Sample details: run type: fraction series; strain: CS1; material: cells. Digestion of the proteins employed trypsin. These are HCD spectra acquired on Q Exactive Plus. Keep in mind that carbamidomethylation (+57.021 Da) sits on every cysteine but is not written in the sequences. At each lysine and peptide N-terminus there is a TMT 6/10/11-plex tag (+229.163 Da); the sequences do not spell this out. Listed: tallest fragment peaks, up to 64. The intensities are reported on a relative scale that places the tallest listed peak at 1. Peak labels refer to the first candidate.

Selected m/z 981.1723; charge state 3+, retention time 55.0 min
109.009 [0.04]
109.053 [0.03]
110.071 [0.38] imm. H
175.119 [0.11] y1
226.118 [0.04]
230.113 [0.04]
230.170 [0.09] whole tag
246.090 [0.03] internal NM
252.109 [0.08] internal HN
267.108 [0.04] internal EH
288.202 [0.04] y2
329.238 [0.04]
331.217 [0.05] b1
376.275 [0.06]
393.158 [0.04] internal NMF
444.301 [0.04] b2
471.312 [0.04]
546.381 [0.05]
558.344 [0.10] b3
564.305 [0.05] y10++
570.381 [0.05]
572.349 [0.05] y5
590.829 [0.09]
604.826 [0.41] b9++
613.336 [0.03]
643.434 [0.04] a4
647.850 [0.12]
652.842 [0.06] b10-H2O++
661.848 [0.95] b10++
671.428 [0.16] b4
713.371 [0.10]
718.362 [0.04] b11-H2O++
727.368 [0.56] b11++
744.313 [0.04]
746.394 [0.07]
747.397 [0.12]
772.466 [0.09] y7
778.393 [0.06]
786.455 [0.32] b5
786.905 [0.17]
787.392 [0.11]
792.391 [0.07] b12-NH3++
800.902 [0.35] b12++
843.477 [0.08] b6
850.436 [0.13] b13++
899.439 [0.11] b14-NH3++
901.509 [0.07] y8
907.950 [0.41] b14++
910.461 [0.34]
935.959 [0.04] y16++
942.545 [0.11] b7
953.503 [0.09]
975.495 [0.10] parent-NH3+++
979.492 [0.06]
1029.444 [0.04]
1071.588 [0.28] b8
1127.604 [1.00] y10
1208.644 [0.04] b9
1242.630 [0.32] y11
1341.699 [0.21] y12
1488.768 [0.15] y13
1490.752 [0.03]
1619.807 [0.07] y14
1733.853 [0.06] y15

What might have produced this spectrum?
TLNIN[Deamidated]GVEHNMFVDPEESLANVLR 0.99

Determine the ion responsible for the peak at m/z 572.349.
What appears at m/z 572.349 is y5, namely the last 5 residues (ANVLR), charge 1+.

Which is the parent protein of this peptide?
2Fe-2S iron-sulfur cluster binding domain-containing protein (E8L03_11880, A0ABX6NH41), residues 5 to 28; it is shared, with other genes numbering 1.

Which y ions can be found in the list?
y1, y2, y5, y7, y8, y10, y11, y12, y13, y14, y15 and y16.